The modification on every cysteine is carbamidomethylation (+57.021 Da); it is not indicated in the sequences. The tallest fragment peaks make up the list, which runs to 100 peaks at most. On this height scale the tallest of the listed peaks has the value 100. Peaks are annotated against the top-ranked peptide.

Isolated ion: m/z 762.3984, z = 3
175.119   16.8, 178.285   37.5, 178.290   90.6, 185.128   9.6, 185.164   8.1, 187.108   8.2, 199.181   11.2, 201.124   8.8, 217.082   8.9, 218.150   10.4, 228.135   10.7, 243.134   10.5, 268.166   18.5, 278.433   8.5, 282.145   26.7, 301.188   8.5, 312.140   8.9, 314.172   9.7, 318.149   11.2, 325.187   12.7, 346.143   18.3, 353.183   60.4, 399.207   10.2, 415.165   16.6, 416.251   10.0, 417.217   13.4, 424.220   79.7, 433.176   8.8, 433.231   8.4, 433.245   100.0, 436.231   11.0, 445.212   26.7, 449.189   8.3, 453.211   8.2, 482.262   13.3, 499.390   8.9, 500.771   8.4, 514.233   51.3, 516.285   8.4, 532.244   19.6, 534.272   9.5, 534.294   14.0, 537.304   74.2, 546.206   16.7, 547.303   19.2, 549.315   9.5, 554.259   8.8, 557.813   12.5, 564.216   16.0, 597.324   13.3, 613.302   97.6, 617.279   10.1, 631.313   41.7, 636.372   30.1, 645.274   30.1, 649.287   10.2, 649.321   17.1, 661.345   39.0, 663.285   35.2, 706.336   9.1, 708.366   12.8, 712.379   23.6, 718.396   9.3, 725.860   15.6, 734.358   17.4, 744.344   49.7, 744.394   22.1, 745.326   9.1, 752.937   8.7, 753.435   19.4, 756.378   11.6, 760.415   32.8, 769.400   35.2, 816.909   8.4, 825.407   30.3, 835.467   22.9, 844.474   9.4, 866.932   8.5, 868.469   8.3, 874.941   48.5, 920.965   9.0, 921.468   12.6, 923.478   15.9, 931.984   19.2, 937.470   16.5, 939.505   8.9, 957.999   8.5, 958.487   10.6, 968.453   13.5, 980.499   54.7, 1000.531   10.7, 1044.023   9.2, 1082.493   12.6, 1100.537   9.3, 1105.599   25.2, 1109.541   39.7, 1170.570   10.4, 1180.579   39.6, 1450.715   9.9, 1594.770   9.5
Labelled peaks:
  175.119 y1
  282.145 b3
  325.187 a4
  353.183 b4
  424.220 b5
  537.304 b6
  547.303 y5
  636.372 b7
  661.345 y6
  725.860 y14^2
  760.415 y7
  825.407 y16^2
  835.467 b9
  874.941 y17^2
  923.478 y8
  957.999 y19-H2O^2
  958.487 y19-NH3^2
  980.499 y9
  1105.599 b12
  1109.541 y10
  1180.579 y11
  1450.715 y14
Interpretation: [Gln->pyro-Glu]-QVAAALVQAGNVAEGYVNGMLAR
Certainty: 99%
Could also be: none
Formula: C99H161N29O31S; Calculated monoisotopic mass: 2284.1634 Da; Mass error: +4.4 ppm; Matched intensity: 34%; Cleavages seen: 14 of 22; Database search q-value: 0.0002; From protein: Multiphosphoryl transfer protein (fruB, P69812); Position in protein: 24-46; Species: Escherichia coli; Neutral mass: 2284.173 Da
Likely interfering peptide: TDTVNLATIAIACAVGYLNFR [z=3] - b2 217.082, y3 436.231, y4 549.315, y5 712.379, y6 769.400, y7 868.469, y8 939.505, b10 1000.531, y10 1170.570

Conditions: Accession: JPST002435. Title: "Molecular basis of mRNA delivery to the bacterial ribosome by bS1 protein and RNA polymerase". This one is from Escherichia coli. Digestion was done with trypsin. Instrument and fragmentation method: Orbitrap Fusion Lumos, HCD.